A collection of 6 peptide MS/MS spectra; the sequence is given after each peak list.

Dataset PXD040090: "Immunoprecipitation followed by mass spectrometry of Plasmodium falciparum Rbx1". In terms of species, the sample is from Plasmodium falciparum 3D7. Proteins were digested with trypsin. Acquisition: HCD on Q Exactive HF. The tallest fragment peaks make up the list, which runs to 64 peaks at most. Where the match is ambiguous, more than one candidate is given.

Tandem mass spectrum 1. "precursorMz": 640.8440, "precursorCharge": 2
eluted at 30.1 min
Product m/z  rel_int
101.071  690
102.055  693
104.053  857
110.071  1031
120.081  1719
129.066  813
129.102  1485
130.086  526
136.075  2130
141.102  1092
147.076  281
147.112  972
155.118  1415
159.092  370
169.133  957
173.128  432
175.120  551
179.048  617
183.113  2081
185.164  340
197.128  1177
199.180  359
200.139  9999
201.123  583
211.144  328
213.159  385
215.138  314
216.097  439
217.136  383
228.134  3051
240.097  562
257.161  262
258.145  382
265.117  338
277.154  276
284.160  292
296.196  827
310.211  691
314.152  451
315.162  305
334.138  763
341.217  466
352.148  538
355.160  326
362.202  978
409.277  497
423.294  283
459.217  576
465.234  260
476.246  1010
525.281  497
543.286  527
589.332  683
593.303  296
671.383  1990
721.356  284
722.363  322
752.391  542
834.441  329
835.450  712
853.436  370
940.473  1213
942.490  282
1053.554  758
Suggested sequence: NIISTYLNSQK
Probability: 99%
Error: -2.9 ppm
Matched intensity: 58%
Observed mass: 1279.673 Da
Fragment assignments: y1 at 147.112; y3 at 362.202; y4 at 476.246; y5 at 589.332; y6 at 752.391; y7 at 853.436; y8 at 940.473; y9 at 1053.554; b2 at 228.134; b3 at 341.217; y1-18 at 129.102; y1-17 at 130.086; y2-18 at 257.161; y2-17 at 258.145; y4-17 at 459.217; a2 at 200.139; int(IS-28) at 173.128; int(IS-18) at 183.113; int(IS) at 201.123; int(SQ) at 216.097; int(TY) at 265.117; int(YL) at 277.154; int(STY-18) at 334.138; int(STY) at 352.148; int(ISTY) at 465.234; imm Q at 101.071; imm Y at 136.075

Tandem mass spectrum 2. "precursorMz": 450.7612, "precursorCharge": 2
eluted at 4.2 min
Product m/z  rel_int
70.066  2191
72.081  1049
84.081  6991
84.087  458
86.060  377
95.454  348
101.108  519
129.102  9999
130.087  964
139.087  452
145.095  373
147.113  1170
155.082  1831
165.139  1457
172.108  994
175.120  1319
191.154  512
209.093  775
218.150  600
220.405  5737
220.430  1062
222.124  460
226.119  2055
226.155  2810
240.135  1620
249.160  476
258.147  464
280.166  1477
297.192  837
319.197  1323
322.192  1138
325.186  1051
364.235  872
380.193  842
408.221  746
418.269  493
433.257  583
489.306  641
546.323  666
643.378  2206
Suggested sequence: KEPGAVTAK
Probability: 99%
Error: +0.2 ppm
Matched intensity: 59%
Observed mass: 899.508 Da
Fragment assignments: y1 at 147.113; y2 at 218.150; y3 at 319.197; y4 at 418.269; y5 at 489.306; y6 at 546.323; y7 at 643.378; y7^2 at 322.192; b2 at 258.147; y1-18 at 129.102; y1-17 at 130.087; b2-18 at 240.135; a1 at 101.108; int(PGA) at 226.119; int(PGAV) at 325.186; imm P at 70.066; imm V at 72.081; imm K-17 at 84.081

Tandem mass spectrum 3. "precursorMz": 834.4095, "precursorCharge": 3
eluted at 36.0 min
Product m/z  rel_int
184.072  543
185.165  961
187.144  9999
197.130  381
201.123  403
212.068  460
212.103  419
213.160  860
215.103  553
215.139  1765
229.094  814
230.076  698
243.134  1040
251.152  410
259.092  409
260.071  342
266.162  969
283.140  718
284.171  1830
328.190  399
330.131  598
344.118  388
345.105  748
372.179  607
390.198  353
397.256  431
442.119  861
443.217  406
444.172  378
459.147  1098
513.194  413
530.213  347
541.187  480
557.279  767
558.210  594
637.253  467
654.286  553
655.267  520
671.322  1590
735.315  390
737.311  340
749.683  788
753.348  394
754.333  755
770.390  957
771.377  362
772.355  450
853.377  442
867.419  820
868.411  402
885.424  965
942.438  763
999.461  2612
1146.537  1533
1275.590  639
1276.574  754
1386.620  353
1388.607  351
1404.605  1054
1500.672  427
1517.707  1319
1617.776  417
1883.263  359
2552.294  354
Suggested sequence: TINNDDVLVLEEFGGDVNC(+57.02)IHK
Probability: 90%
Error: +6.5 ppm
Matched intensity: 74%
Observed mass: 2500.207 Da
Fragment assignments: y2 at 284.171; y3 at 397.256; y4 at 557.279; y5 at 671.322; y6 at 770.390; y8 at 942.438; y9 at 999.461; y10 at 1146.537; y11 at 1275.590; y12 at 1404.605; y13 at 1517.707; b2 at 215.139; b4 at 443.217; b7 at 772.355; b8 at 885.424; y2-18 at 266.162; y5-17 at 654.286; y12-18 at 1386.620; y13-17 at 1500.672; b2-18 at 197.130; b6-18 at 655.267; b7-18 at 754.333; b8-18 at 867.419; b8-17 at 868.411; a2 at 187.144; int(VL-28) at 185.165; int(VL) at 213.160; int(DV) at 215.103; int(NN) at 229.094; int(ND) at 230.076; int(LE) at 243.134; int(EE) at 259.092; int(NND) at 344.118; int(NDDV) at 444.172; int(NNDD) at 459.147

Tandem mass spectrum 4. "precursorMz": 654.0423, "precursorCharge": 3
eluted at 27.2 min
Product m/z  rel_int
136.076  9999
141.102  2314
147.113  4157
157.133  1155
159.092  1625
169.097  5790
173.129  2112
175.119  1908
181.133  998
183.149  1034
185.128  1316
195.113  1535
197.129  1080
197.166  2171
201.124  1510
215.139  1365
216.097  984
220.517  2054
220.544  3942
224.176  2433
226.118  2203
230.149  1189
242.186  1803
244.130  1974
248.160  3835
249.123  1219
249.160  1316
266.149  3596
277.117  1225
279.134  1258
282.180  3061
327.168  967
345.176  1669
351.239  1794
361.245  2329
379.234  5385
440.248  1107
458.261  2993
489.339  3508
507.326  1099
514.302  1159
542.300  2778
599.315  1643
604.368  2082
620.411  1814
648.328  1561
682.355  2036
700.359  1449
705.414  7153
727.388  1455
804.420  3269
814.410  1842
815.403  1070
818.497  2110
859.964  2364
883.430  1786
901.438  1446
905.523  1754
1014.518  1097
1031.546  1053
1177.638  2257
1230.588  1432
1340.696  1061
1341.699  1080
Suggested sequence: KLPPALYGTNSLTDKLTK
Probability: 99%
Error: +0.5 ppm
Matched intensity: 52%
Observed mass: 1959.105 Da
Fragment assignments: y1 at 147.113; y2 at 248.160; y3 at 361.245; y4 at 489.339; y5 at 604.368; y6 at 705.414; y7 at 818.497; y8 at 905.523; y11 at 1177.638; y12 at 1340.696; y13^2 at 727.388; y16^2 at 859.964; b2 at 242.186; b5 at 507.326; b6 at 620.411; y2-18 at 230.149; b2-18 at 224.176; int(PPA) at 266.149; int(PAL) at 282.180; int(TDK-18) at 327.168; int(TDK) at 345.176; int(LPPA) at 379.234; int(LTDK) at 458.261; int(PPALYG) at 599.315; imm Y at 136.076; y12 iso1 at 1341.699

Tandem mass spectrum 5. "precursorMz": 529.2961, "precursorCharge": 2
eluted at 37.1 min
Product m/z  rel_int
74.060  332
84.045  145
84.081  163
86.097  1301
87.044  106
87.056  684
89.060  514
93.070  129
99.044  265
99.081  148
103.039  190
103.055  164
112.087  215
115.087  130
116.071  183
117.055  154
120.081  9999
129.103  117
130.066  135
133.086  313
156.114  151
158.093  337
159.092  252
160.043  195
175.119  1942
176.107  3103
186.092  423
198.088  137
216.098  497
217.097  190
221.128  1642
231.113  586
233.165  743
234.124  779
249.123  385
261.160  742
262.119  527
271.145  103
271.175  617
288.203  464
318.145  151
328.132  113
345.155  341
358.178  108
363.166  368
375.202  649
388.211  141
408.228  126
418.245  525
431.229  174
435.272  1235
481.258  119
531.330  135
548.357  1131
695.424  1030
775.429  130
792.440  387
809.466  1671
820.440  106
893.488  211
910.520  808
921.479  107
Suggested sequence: FTNFLFLR
Probability: 99%
Error: +1.9 ppm
Matched intensity: 78%
Observed mass: 1056.578 Da
Fragment assignments: y1 at 175.119; y2 at 288.203; y3 at 435.272; y4 at 548.357; y5 at 695.424; y6 at 809.466; y7 at 910.520; b2 at 249.123; b3 at 363.166; y1-17 at 158.093; y2-17 at 271.175; y3-17 at 418.245; y4-17 at 531.330; y6-17 at 792.440; y7-17 at 893.488; b2-18 at 231.113; b3-18 at 345.155; a2 at 221.128; int(TN-18) at 198.088; int(TN) at 216.098; int(FL-28) at 233.165; int(NF-28) at 234.124; int(FL) at 261.160; int(NF) at 262.119; int(NFL) at 375.202; int(FLF) at 408.228; imm T at 74.060; imm L/I at 86.097; imm N at 87.056; imm R-17 at 112.087; imm F at 120.081

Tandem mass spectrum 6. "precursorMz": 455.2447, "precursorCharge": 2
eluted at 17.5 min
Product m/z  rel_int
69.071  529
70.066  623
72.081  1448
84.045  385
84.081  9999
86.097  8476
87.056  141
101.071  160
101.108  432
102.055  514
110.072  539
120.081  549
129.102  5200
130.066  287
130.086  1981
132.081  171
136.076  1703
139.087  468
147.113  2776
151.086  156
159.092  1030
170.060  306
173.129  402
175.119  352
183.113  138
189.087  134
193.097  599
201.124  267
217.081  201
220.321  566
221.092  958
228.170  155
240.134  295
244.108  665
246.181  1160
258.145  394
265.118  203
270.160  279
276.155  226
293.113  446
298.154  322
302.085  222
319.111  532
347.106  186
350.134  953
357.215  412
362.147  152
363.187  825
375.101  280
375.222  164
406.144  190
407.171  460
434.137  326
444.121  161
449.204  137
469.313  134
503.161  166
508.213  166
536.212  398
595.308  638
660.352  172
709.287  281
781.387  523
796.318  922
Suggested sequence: KWGYEVK
Probability: 99%
Error: -0.8 ppm
Matched intensity: 57%
Observed mass: 908.475 Da
Fragment assignments: y1 at 147.113; y2 at 246.181; y3 at 375.222; y5 at 595.308; y5^2 at 298.154; y6 at 781.387; y1-18 at 129.102; y1-17 at 130.086; y2-18 at 228.170; y3-18 at 357.215; a1 at 101.108; int(GYE) at 350.134; int(WGY) at 407.171; int(GYEV) at 449.204; int(WGYE) at 536.212; imm V at 72.081; imm E-18 at 84.045; imm K-17 at 84.081; imm E at 102.055; imm Y at 136.076; imm W at 159.092